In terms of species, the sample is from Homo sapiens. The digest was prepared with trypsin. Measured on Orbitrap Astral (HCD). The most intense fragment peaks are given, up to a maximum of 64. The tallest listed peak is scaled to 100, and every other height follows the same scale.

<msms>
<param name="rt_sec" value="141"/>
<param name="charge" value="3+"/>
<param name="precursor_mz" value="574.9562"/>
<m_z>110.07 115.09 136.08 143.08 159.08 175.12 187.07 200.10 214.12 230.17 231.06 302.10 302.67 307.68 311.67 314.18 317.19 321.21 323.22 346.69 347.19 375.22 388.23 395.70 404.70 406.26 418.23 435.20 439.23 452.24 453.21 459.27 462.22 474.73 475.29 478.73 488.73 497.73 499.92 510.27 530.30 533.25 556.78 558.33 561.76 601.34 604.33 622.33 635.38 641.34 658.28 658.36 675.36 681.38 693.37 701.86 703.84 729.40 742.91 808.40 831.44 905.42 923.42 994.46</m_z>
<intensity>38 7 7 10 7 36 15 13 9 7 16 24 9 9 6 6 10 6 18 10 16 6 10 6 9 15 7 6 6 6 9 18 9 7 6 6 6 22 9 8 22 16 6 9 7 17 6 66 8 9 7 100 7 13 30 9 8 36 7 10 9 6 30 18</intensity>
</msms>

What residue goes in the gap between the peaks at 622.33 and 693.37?
Subtraction gives 71.04, which matches the residue mass of alanine (A) (71.04).

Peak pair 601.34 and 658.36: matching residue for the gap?
Gap: 57.02 | Match: glycine (G) | Residue mass: 57.02

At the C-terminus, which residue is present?
That is arginine (R).

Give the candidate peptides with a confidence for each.
* [TMTpro]-TSEADDAAGAAAAAAR, probability 0.99

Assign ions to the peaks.
115.09 → int AA-CO
143.08 → int AA
159.08 → int AD-CO
175.12 → y(1)
187.07 → int AD
200.10 → int AAG
214.12 → int AAA
231.06 → int DD
302.10 → int ADD
317.19 → y(3)
388.23 → y(4)
406.26 → b(1)
459.27 → y(5)
530.30 → y(6)
601.34 → y(7)
604.33 → b(3)-H2O
622.33 → b(3)
641.34 → y(8)-NH3
658.36 → y(8)
675.36 → b(4)-H2O
693.37 → b(4)
729.40 → y(9)
808.40 → b(5)
923.42 → b(6)
994.46 → b(7)